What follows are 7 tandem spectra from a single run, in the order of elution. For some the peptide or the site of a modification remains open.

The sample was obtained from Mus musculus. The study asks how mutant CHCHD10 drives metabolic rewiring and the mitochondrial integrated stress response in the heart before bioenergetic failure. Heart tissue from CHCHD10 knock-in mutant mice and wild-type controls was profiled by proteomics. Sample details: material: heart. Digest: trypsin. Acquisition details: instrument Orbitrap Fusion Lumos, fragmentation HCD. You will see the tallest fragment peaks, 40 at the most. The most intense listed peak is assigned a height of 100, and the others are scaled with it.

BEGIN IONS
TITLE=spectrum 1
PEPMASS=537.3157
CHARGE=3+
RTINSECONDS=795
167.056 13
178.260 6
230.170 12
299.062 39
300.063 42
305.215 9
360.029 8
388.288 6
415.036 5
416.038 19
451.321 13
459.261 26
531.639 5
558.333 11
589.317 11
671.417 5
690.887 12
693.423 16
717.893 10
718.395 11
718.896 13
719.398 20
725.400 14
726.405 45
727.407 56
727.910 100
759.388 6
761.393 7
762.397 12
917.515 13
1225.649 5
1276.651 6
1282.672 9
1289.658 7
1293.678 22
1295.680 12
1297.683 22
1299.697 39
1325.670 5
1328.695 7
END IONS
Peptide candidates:
- (+304.21)-NRINDNQK(+304.21) (0.90)
PTMs: a TMTpro tag on the N-terminus and a TMTpro tag on K8; Calculated monoisotopic mass: 1608.9193 Da; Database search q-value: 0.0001; Organism: Mus musculus
Annotation: intact tag at 305.215, y1 at 451.321, b5++ at 459.261, parent-NH3+++ at 531.639, b2-NH3 at 558.333, b3-NH3 at 671.417, y3 at 693.423, b5 at 917.515

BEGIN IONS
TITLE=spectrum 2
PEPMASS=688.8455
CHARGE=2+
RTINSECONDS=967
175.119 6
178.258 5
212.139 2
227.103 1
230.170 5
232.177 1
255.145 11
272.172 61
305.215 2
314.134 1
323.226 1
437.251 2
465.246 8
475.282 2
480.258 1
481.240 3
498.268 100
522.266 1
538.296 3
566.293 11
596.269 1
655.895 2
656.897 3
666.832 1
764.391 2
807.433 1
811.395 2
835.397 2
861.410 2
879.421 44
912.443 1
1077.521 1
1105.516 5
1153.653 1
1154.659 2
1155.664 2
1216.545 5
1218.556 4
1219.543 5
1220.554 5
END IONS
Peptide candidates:
- (+304.21)-C(+57.02)TPTDPEPR (0.99)
PTMs: a TMTpro tag on the N-terminus and carbamidomethylation on C1; Calculated monoisotopic mass: 1375.6727 Da; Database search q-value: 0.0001; Organism: Mus musculus
Annotation: y1 at 175.119, int PE at 227.103, y2-NH3 at 255.145, y2 at 272.172, intact tag at 305.215, int PTD at 314.134, a1 at 437.251, b1 at 465.246, y4-H2O at 480.258, y4-NH3 at 481.240, y4 at 498.268, a2 at 538.296, b2 at 566.293, y5-NH3 at 596.269, b4 at 764.391, y7 at 811.395, b5-H2O at 861.410, b5 at 879.421, y8 at 912.443, a7 at 1077.521, b7 at 1105.516

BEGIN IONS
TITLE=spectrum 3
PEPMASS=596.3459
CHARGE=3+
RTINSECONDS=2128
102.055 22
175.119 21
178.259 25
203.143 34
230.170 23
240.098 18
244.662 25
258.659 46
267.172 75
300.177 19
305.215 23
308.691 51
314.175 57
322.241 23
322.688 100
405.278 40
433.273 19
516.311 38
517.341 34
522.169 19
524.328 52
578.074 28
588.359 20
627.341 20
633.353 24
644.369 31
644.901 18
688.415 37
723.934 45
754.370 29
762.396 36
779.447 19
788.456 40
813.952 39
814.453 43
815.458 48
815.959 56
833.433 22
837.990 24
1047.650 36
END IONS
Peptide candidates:
- (+304.21)-YNGDVEVVK(+304.21)R (0.60)
Annotation: imm E at 102.055, y1 at 175.119, intact tag at 305.215, y6++ at 517.341, b4 at 754.370

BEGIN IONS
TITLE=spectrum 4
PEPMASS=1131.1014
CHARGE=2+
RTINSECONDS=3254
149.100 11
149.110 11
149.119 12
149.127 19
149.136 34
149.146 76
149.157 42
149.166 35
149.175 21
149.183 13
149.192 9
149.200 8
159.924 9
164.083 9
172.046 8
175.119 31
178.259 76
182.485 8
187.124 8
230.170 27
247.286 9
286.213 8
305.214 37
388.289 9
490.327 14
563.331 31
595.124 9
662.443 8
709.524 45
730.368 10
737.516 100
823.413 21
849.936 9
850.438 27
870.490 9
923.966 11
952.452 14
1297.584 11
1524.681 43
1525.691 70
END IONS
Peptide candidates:
- (+304.21)-K(+304.21)PMSQEEMEFIQR (0.90)
PTMs: a TMTpro tag on the N-terminus and a TMTpro tag on K1; Calculated monoisotopic mass: 2260.1841 Da; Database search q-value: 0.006
Annotation: y1 at 175.119, intact tag at 305.214, y4 at 563.331, a1 at 709.524, b1 at 737.516, y6 at 823.413, b9++ at 849.936, y7 at 952.452, y12 at 1524.681, y12 isotope at 1525.691

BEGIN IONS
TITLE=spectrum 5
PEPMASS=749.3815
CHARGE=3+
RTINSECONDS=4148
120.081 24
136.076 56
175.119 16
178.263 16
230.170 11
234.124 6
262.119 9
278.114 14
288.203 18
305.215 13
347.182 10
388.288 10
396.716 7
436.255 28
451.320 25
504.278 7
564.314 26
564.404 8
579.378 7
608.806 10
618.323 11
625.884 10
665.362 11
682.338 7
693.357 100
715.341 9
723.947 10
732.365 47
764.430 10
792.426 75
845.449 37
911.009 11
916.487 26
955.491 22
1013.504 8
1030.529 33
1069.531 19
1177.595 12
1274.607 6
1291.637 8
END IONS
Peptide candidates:
- (+304.21)-MQEVYNFNAINNSEIR (0.99)
PTMs: a TMTpro tag on the N-terminus; Calculated monoisotopic mass: 2245.1122 Da; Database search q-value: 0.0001; Organism: Mus musculus
Annotation: imm F at 120.081, imm Y at 136.076, y1 at 175.119, int NF-CO at 234.124, int NF at 262.119, int YN at 278.114, y2 at 288.203, intact tag at 305.215, b1 at 436.255, y4 at 504.278, b2 at 564.314, y5 at 618.323, a3 at 665.362, b3 at 693.357, y6-NH3 at 715.341, y6 at 732.365, a4 at 764.430, b4 at 792.426, y7 at 845.449, y8 at 916.487, b5 at 955.491, y9-NH3 at 1013.504, y9 at 1030.529, b6 at 1069.531, y10 at 1177.595, y11-NH3 at 1274.607, y11 at 1291.637

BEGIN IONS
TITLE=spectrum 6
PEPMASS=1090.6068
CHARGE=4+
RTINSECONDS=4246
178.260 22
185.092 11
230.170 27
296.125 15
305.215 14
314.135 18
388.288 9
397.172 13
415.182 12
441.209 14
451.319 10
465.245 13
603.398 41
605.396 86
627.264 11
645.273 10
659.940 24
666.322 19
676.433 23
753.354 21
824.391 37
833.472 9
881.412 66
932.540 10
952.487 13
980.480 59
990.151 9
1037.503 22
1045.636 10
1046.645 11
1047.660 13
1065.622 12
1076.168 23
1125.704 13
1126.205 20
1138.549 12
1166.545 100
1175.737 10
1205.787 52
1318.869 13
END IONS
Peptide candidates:
- (+304.21)-C(+57.02)SNSAGVGEPSETTEVTVVGDK(+304.21)LDIPK(+304.21)APGK(+304.21) (0.99)
PTMs: a TMTpro tag on the N-terminus, carbamidomethylation on C1, a TMTpro tag on K22, a TMTpro tag on K27 and a TMTpro tag on K31; Calculated monoisotopic mass: 4358.3786 Da; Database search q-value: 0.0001; Organism: Mus musculus
Annotation: int PS at 185.092, int EPS-H2O at 296.125, intact tag at 305.215, int EPS at 314.135, int PSET at 415.182, y1 at 451.319, b1 at 465.245, y6++ at 603.398, y3 at 605.396, int PSETTE at 645.273, y7++ at 659.940, b3 at 666.322, y4 at 676.433, b4 at 753.354, b5 at 824.391, b6 at 881.412, a7 at 952.487, b7 at 980.480, y10++ at 990.151, b8 at 1037.503, y11++ at 1047.660, y12++ at 1076.168, y13++ at 1125.704, y13++ isotope at 1126.205, a9 at 1138.549, b9 at 1166.545, y6 at 1205.787, y7 at 1318.869

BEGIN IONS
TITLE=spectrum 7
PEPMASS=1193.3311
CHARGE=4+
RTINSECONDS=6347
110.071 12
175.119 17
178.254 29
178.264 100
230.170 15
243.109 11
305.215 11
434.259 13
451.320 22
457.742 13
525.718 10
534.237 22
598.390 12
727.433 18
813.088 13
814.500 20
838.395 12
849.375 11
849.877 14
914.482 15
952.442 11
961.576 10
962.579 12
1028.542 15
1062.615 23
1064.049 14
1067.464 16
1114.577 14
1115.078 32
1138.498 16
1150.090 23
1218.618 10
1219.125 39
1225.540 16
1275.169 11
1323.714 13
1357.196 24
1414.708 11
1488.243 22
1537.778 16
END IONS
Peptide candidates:
- (+304.21)-EM(+15.99)QENDASMQNVVFDYLHATAFQGTPLAQAVEGPSENVRR (0.90)
PTMs: a TMTpro tag on the N-terminus and oxidation on M2; Calculated monoisotopic mass: 4769.2775 Da; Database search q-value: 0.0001; Organism: Mus musculus
Annotation: imm H at 110.071, y1 at 175.119, intact tag at 305.215, b1 at 434.259, y8++ at 457.742, b4 at 838.395, y8 at 914.482, b5 at 952.442, y19++ at 1028.542, y20++ at 1064.049, b6 at 1067.464, y21++ at 1114.577, y21++ isotope at 1115.078, b7 at 1138.498, y22++ at 1150.090, y23++ at 1218.618, b8 at 1225.540, y24++ at 1275.169